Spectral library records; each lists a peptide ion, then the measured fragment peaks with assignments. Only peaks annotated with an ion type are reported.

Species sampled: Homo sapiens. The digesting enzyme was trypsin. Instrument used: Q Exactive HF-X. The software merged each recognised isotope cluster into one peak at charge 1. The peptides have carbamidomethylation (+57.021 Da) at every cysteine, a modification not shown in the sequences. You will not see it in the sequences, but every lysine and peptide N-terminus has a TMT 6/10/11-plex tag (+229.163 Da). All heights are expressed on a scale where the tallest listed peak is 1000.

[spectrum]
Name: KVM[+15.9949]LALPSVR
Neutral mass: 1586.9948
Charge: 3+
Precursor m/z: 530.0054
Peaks
158.092,113 = y1-NH3
175.119,589 = y1
230.170,742 = whole tag
441.246,130 = y4-NH3
458.272,267 = y4
559.433,281 = a1
571.356,105 = y5
587.428,171 = b1
642.393,149 = y6
658.501,1000 = a2
686.496,180 = b2
755.476,90 = y7
769.535,197 = b3-CH4SO
833.533,96 = b3
838.517,161 = y8-CH4SO
882.618,194 = b4-CH4SO
937.584,110 = y9-CH4SO
946.614,69 = b4
953.655,646 = b5-CH4SO
1066.740,511 = b6-CH4SO
1130.739,228 = b6
1250.826,100 = b8-CH4SO
Certainty: firm, 99%

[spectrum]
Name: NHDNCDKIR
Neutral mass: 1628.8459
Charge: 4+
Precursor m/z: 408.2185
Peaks
110.071,757 = immonium H
158.093,64 = y1-NH3
175.119,306 = y1
230.170,1000 = whole tag
232.626,128 = b2-NH3²⁺
241.140,127 = b2²⁺
288.203,49 = y2
316.218,107 = a1
344.213,541 = b1
464.247,52 = b2-NH3
481.272,82 = b2
596.299,215 = b3
645.461,241 = y3
760.487,76 = y4
920.521,101 = y5
1034.562,313 = y6
1149.589,191 = y7
1629.849,63 = parent
Certainty: firm, 99%

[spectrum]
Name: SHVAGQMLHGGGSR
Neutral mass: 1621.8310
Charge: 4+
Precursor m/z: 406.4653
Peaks
101.071,166 = immonium Q
104.053,63 = immonium M
110.071,1000 = immonium H
112.087,73 = immonium R-NH3
158.092,133 = y1-NH3
167.093,30 = HG-CO internal
175.119,288 = y1
186.087,222 = GQ internal
195.088,86 = HG internal
227.634,150 = b2²⁺
230.170,339 = whole tag
257.124,219 = AGQ internal
259.104,40 = GGGS internal
289.207,80 = a1
317.127,38 = GQM internal
317.202,351 = b1
376.193,95 = y4
416.188,60 = y5-NH3
426.266,255 = a2
433.215,726 = y5
436.250,85 = b2-H2O
454.261,836 = b2
525.334,56 = a3
553.247,51 = y6-NH3
553.329,180 = b3
570.274,780 = y6
624.366,149 = b4
681.387,147 = b5
683.358,208 = y7
781.450,170 = a6
809.446,298 = b6
814.398,137 = y8
1070.514,39 = y11
Certainty: firm, 99%

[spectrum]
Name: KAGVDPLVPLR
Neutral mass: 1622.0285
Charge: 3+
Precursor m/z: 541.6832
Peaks
158.092,87 = y1-NH3
175.119,454 = y1
230.170,1000 = whole tag
271.176,77 = y2-NH3
358.247,74 = b3²⁺
368.229,206 = y3-NH3
385.256,183 = y3
465.294,595 = b5²⁺
694.460,867 = y6
1026.634,225 = b6
1111.724,148 = a7
1139.718,322 = b7
1238.790,88 = b8
Certainty: firm, 99%